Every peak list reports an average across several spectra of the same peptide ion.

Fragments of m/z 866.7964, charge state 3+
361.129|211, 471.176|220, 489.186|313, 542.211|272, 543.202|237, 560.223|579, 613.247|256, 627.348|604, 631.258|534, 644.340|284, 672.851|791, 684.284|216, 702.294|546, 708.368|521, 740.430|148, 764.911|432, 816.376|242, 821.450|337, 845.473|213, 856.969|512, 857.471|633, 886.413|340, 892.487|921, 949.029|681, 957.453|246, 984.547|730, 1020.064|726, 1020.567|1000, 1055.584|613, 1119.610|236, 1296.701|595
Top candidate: SDASQAAALAALLAGPGQQHLPGLGAGR
Confidence: almost certain
Formula: C111H184N36O36 | Calculated mass: 2597.3674 Da | Matched intensity: 91% | Backbone bonds with an ion: 14 of 27 | Residues the ladder does not order: S1-S4, P16-H20, P22-R28
Ion assignments:
361.129|211 b4+, 471.176|220 b5-H2O+, 489.186|313 b5+, 542.211|272 b6-H2O+, 543.202|237 none, 560.223|579 b6+, 613.247|256 b7-H2O+, 627.348|604 y7+, 631.258|534 b7+, 644.340|284 y13++, 672.851|791 y14++, 684.284|216 b8-H2O+, 702.294|546 b8+, 708.368|521 y15++, 740.430|148 y8+, 764.911|432 y16++, 816.376|242 none, 821.450|337 y17++, 845.473|213 none, 856.969|512 y18++, 857.471|633 y18++ isotope, 886.413|340 b10+, 892.487|921 y19++, 949.029|681 y20++, 957.453|246 b11+, 984.547|730 y21++, 1020.064|726 y22++, 1020.567|1000 y22++ isotope, 1055.584|613 y23++, 1119.610|236 y24++, 1296.701|595 none

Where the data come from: The material is from Zea mays. Fragmentation: CID.